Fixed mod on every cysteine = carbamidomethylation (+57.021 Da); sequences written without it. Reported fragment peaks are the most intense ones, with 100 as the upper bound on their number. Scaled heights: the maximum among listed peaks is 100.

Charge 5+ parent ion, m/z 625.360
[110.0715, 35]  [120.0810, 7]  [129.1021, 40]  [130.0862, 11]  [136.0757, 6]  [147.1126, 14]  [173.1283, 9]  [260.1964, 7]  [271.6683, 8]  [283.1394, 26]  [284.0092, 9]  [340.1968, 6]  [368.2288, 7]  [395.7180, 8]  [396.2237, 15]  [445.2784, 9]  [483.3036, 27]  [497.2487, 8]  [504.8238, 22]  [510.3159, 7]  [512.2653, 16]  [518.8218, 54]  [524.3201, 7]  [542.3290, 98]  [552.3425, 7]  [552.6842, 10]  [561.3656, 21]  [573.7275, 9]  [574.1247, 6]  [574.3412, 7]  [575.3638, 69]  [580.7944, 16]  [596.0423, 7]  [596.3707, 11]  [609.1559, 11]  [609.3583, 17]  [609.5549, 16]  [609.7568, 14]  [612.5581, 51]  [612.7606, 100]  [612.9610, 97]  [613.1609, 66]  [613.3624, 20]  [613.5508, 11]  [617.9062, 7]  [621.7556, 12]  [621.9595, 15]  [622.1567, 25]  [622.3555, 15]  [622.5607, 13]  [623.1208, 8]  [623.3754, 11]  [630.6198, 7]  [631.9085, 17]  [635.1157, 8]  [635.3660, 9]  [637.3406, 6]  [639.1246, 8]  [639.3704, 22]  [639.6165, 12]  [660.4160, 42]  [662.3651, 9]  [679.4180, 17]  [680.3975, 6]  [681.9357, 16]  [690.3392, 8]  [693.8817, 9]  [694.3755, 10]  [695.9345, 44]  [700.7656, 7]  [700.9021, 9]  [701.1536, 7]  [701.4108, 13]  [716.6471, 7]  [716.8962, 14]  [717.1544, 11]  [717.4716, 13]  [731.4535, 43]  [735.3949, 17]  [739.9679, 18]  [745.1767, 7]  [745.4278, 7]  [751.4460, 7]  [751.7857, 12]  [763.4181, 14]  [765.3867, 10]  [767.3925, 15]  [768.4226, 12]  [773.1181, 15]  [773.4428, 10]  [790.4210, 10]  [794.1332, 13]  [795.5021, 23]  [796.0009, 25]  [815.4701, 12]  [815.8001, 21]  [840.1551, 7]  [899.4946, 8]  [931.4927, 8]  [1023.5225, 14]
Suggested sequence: RLAVRLGAQALLGAAKM[+15.9949]LLHSEQHPGQLK - firm
Modifications: oxidation on M17 | Elemental formula: C137H236N44O37S | Bond coverage: 17 of 28 | From protein: Pyrroline-5-carboxylate reductase 1, mitochondrial (PYCR1, P32322) | Organism: Homo sapiens | Measured neutral mass: 3121.764 Da
Ion assignments: {"immonium H": 110.07, "y1-H2O": 129.10, "y1-NH3": 130.09, "y1": 147.11, "y2": 260.20, "y5++": 271.67, "internal-PGQ": 283.14, "y6++": 340.20, "y7-NH3++": 395.72, "internal-PGQL": 396.22, "y4": 445.28, "b9++": 483.30, "y9++": 512.27, "b10++": 518.82, "y5": 542.33, "b11++": 575.36, "y10++": 580.79, "parent-CH4SO^5": 612.56, "parent-CH4SO^5 isotope": 612.76, "parent-CH4SO^5 2nd isotope": 612.96, "parent-CH4SO^5 3rd isotope": 613.16, "parent-H2O^5": 621.76, "parent-NH3^5": 621.96, "parent-NH3^5 isotope": 622.16, "parent-NH3^5 2nd isotope": 622.36, "parent-NH3^5 3rd isotope": 622.56, "b12++": 631.91, "y11++": 637.34, "b13++": 660.42, "y6-NH3": 662.37, "y12++": 693.88, "b14++": 695.93, "b15++": 731.45, "y13-CH4SO++": 735.39, "y13++": 767.39, "y7-NH3": 790.42, "b16++": 795.50, "b16++ isotope": 796.00, "b23+++": 815.47, "b23+++ isotope": 815.80, "y9": 1023.52}

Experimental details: This sample is of Homo sapiens origin. Enzyme used for proteolysis: trypsin. The data were collected using HCD fragmentation.